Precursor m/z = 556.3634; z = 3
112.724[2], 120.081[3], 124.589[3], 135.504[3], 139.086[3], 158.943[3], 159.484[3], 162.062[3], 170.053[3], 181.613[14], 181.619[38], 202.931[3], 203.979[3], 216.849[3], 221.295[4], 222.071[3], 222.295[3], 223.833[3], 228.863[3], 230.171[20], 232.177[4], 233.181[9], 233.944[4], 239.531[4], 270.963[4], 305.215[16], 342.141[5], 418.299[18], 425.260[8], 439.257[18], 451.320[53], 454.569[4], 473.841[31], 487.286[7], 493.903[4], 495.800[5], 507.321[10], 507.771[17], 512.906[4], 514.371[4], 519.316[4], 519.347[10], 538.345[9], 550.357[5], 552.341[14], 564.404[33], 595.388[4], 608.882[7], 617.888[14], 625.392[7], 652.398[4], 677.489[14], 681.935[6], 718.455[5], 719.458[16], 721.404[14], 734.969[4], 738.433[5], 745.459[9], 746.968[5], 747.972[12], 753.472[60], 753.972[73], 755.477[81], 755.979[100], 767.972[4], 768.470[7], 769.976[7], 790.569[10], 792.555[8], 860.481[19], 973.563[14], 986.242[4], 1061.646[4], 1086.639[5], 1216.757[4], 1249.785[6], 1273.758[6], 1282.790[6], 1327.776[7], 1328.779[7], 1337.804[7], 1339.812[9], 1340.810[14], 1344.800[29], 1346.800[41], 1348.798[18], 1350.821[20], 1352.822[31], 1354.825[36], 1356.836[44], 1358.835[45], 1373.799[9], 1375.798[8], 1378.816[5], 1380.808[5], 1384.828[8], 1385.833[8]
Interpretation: (+304.21)-ITSDRLLIK(+304.21) (0.99)
PTMs: a TMTpro tag on the N-terminus and a TMTpro tag on K9; Theoretical neutral mass: 1666.0638 Da; Error: +2.7 ppm; Intensity explained: 23%; Bonds covered: 7 of 8; Residues whose order the peaks leave open: S3-D4
Assignments: {"451.320": "y1", "564.404": "y2", "473.841": "y5^2", "860.481": "b5-NH3", "418.299": "b1", "439.257": "b5^2", "305.215": "intact tag", "973.563": "b6-NH3", "552.341": "b7^2", "721.404": "b4", "677.489": "y3", "790.569": "y4", "519.347": "b2", "487.286": "b6-NH3^2", "625.392": "y8^2", "608.882": "b8^2", "1249.785": "y8", "550.357": "precursor-H2O^3", "495.800": "b6^2", "1216.757": "b8"}

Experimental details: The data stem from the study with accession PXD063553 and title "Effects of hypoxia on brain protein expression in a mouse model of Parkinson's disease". Sample: Mus musculus. Conditions of this sample: strain: C57BL/6J; material: substantia nigra; extract: phosphopeptide enrichment (Fe-NTA); method: TMTpro multiplex, Orbitrap LC-MS/MS; mixed conditions: alpha-synuclein monomer or preformed fibril injection, normoxia (21% oxygen) or hypoxia (11% oxygen). Proteins were subjected to digestion with trypsin. Fragmentation: HCD.